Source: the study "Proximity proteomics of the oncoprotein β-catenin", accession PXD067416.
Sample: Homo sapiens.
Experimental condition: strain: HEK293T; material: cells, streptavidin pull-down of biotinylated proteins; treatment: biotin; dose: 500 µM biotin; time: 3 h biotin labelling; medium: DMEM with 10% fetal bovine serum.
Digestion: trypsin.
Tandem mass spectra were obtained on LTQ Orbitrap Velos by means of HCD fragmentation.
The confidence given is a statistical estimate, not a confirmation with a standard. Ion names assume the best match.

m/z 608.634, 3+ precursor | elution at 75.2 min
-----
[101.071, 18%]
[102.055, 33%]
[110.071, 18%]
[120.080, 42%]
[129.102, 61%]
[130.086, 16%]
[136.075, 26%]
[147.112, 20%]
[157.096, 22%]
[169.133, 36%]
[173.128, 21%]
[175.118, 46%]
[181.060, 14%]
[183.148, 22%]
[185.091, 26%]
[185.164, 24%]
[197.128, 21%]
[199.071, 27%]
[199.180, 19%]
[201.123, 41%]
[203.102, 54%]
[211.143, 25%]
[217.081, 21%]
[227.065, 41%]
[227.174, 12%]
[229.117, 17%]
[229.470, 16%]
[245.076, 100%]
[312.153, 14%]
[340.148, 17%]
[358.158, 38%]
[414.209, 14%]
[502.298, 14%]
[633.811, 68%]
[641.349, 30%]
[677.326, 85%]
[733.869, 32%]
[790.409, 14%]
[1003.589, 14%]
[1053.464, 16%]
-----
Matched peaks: y1 175.12, y4 641.35, y6^2+ 414.21, y10^2+ 633.81, y11^2+ 677.33, y12^2+ 733.87, y13^2+ 790.41, b2 245.08, b3 358.16, y8-17 1053.46, b2-18 227.07, b3-18 340.15, a1 102.06, a2 217.08, int(SP-28) 157.10, int(PV-28) 169.13, int(LS-28) 173.13, int(SP) 185.09, int(PV) 197.13, int(LL-28) 199.18, int(LS) 201.12, int(LL) 227.17, int(DL) 229.12, imm. Q 101.07, imm. F 120.08, imm. Y 136.08
Peptide: EDLLSPVQDADRFYR
Assignment confidence: firm
Competing matches: none
PTMs: none | Explained intensity: 72% | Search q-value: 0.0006 | From protein: SLIT and NTRK-like protein 5 (SLITRK5, O94991) | Taxon: Homo sapiens | Measured neutral mass: 1822.880 Da